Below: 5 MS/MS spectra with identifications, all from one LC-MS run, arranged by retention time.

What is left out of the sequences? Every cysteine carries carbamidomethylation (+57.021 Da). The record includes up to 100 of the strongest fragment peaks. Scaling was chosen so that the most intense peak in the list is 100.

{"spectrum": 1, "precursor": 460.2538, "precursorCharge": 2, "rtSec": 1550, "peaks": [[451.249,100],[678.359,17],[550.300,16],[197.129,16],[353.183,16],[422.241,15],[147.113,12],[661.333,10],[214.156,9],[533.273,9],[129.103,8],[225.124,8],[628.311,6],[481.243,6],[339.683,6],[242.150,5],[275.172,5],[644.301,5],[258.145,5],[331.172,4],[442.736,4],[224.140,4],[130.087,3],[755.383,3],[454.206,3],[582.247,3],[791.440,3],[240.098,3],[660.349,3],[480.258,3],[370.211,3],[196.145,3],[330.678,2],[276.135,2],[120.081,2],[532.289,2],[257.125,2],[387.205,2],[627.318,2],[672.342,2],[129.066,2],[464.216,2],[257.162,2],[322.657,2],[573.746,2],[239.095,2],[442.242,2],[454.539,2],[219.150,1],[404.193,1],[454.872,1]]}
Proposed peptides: {"QLQQFQK": "99%"}
Assigned peaks:
  147.113 y1
  275.172 y2
  422.241 y3
  550.300 y4
  678.359 y5
  339.683 y5(2+)
  791.440 y6
  242.150 b2
  370.211 b3
  129.103 y1-18
  130.087 y1-17
  257.162 y2-18
  258.145 y2-17
  532.289 y4-18
  533.273 y4-17
  661.333 y5-17
  331.172 y5-17(2+)
  224.140 b2-18
  225.124 b2-17
  353.183 b3-17
  480.258 b4-18
  481.243 b4-17
  628.311 b5-17
  755.383 b6-18
  214.156 a2
  451.249 p-18(2+)
  257.125 int QQ
  276.135 int QF
  404.193 int QQF
  120.081 Imm-F

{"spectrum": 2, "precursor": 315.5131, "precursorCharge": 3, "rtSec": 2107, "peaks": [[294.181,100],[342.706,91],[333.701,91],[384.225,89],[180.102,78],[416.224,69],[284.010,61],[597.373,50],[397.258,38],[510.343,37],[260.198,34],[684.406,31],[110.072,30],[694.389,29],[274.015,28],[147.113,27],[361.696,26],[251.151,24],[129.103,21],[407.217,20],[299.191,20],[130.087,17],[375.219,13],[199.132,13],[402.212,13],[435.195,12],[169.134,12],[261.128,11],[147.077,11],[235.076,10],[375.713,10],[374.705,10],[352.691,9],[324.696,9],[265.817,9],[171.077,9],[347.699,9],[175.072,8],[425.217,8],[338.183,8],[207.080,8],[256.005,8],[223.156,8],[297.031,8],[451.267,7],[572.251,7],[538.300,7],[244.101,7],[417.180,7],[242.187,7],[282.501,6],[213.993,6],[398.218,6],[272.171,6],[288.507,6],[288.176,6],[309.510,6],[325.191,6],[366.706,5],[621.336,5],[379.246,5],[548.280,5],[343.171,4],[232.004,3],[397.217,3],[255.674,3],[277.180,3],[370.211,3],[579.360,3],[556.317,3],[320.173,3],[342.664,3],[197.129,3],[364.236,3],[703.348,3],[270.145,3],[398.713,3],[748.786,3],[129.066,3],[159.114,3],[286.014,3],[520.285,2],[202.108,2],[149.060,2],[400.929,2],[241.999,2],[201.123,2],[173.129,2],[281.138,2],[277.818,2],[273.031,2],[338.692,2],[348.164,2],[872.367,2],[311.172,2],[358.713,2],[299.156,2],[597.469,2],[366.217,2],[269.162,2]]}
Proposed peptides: {"LM[Oxidation]SSLHLK": "99%"}
Assigned peaks:
  147.113 y1
  260.198 y2
  397.258 y3
  199.132 y3(2+)
  510.343 y4
  255.674 y4(2+)
  597.373 y5
  299.191 y5(2+)
  684.406 y6
  342.706 y6(2+)
  416.224 y7(2+)
  277.818 y7(3+)
  261.128 b2
  435.195 b4
  548.280 b5
  343.171 b6(2+)
  129.103 y1-18
  130.087 y1-17
  242.187 y2-18
  379.246 y3-18
  579.360 y5-18
  333.701 y6-18(2+)
  384.225 y7-64(2+)
  407.217 y7-18(2+)
  197.129 b2-64
  417.180 b4-18
  621.336 b6-64
  520.285 a5
  294.181 p-64(3+)
  309.510 p-18(3+)
  147.077 int SS-28
  173.129 int SL-28
  175.072 int SS
  201.123 int SL
  207.080 int M[Oxidation]S-28
  223.156 int LH-28
  235.076 int M[Oxidation]S
  251.151 int LH
  320.173 int SLH-18
  338.183 int SLH
  364.236 int LHL
  425.217 int SSLH
  451.267 int SLHL
  110.072 Imm-H

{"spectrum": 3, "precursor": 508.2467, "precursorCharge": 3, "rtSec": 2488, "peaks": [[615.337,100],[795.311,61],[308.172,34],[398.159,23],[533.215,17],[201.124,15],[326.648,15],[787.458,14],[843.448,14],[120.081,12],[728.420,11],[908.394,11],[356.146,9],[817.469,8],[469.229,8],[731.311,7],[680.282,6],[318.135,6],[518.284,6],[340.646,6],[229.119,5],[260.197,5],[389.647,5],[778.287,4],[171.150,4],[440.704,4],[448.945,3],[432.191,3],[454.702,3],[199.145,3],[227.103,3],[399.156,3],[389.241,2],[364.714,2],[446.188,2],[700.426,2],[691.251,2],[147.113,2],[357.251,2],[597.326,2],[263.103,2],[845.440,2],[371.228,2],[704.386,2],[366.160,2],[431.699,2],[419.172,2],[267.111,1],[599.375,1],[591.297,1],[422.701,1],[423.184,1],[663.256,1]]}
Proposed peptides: {"DRM[Oxidation]NFDIPEEIK": "99%"}
Assigned peaks:
  147.113 y1
  260.197 y2
  389.241 y3
  518.284 y4
  615.337 y5
  308.172 y5(2+)
  728.420 y6
  364.714 y6(2+)
  843.448 y7
  419.172 b3
  533.215 b4
  267.111 b4(2+)
  680.282 b5
  340.646 b5(2+)
  795.311 b6
  398.159 b6(2+)
  908.394 b7
  454.702 b7(2+)
  371.228 y3-18
  597.326 y5-18
  663.256 b5-17
  731.311 b6-64
  778.287 b6-17
  389.647 b6-17(2+)
  446.188 b7-17(2+)
  201.124 int DI-28
  227.103 int PE
  229.119 int DI
  263.103 int FD
  356.146 int PEE
  469.229 int IPEE
  120.081 Imm-F

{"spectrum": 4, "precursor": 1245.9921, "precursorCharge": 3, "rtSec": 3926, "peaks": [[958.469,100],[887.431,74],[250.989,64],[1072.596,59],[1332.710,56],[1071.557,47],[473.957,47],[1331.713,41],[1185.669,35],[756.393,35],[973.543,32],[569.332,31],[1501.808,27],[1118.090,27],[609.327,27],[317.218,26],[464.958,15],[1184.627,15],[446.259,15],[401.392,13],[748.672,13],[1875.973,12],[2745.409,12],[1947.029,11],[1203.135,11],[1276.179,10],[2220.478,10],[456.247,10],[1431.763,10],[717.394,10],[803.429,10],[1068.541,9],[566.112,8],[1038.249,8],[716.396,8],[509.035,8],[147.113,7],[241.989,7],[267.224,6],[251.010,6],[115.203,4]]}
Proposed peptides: {"NVELLFSGLVINTAGEMAGAFVAVFLLAMFYEGLK selected as M+1": "85%", "NVELLFSGLVIN[Deamidated]TAGEMAGAFVAVFLLAMFYEGLK": "5%"}
Assigned peaks for the first candidate:
  147.113 y1
  317.218 y3
  446.259 y4
  609.327 y5
  756.393 y6
  887.431 y7
  958.469 y8
  1071.557 y9
  1184.627 y10
  1331.713 y11
  1501.808 y13
  1875.973 y17
  1947.029 y18
  456.247 b4
  569.332 b5
  716.396 b6
  803.429 b7
  973.543 b9
  1072.596 b10
  1185.669 b11
  2745.409 y26-17
  717.394 b6 13C
  1332.710 y11 13C

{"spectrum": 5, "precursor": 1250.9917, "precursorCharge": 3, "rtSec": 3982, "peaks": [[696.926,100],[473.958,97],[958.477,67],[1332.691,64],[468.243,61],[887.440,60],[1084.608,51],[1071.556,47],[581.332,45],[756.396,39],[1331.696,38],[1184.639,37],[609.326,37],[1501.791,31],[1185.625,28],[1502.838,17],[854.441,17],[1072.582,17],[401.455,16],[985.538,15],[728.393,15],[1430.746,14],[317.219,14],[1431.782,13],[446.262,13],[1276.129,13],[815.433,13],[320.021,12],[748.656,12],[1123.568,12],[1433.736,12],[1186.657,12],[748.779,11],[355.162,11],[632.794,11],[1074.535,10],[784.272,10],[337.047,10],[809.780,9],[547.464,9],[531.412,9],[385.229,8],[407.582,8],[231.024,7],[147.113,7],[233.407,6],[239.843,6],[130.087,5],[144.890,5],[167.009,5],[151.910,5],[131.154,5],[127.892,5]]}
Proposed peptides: {"NVELLFSGLVINTAGEM[Oxidation]AGAFVAVFLLAMFYEGLK": "90%"}
Assigned peaks:
  147.113 y1
  317.219 y3
  446.262 y4
  609.326 y5
  756.396 y6
  887.440 y7
  958.477 y8
  1071.556 y9
  1184.639 y10
  1331.696 y11
  130.087 y1-17

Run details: The sample is from Homo sapiens. The digestion used trypsin. Fragmentation | HCD.